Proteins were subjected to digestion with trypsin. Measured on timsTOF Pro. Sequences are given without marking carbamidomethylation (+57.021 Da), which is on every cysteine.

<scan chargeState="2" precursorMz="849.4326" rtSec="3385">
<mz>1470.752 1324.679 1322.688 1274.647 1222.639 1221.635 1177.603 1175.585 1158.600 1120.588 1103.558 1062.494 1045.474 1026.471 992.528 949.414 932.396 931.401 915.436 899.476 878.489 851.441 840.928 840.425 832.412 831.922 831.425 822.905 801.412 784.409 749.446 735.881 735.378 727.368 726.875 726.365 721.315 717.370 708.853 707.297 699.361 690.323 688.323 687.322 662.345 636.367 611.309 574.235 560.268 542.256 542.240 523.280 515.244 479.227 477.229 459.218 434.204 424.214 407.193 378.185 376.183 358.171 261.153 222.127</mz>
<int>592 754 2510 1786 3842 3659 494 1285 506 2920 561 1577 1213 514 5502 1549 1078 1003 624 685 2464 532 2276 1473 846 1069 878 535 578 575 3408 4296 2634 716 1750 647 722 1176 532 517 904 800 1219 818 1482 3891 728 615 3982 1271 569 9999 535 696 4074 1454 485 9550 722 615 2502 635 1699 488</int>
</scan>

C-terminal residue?
Lysine, K.

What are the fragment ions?
261.153 (y2); 424.214 (y3); 523.280 (y4); 636.367 (y5); 749.446 (y6); 878.489 (y7); 992.528 (y8); 1120.588 (y9); 1221.635 (y10); 1322.688 (y11); 735.378 (y12^2+); 376.183 (b3); 477.229 (b4); 949.414 (b8); 1062.494 (b9); 1175.585 (b10); 1274.647 (b11); 407.193 (y3-17); 1103.558 (y9-17); 726.365 (y12-18^2+); 358.171 (b3-18); 459.218 (b4-18); 560.268 (b5-18); 688.323 (b6-18); 931.401 (b8-18); 932.396 (b8-17); 1045.474 (b9-17); 840.425 (p-18^2+); 735.881 (y12^2+ 13C); 840.928 (p-18^2+ 13C); 1222.639 (y10 13C)

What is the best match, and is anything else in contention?
DIFTTQNELLVYNK
Confidence: near certain

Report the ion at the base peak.
It is y4 at m/z 523.280: the last 4 residues (VYNK), charge 1+.

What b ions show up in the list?
b3, b4, b8, b9, b10 and b11.

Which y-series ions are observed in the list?
y2, y3, y4, y5, y6, y7, y8, y9, y10, y11 and y12.

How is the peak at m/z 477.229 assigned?
Ion: b4. m/z: 477.229. Corresponds to the first 4 residues (DIFT), charge 1+.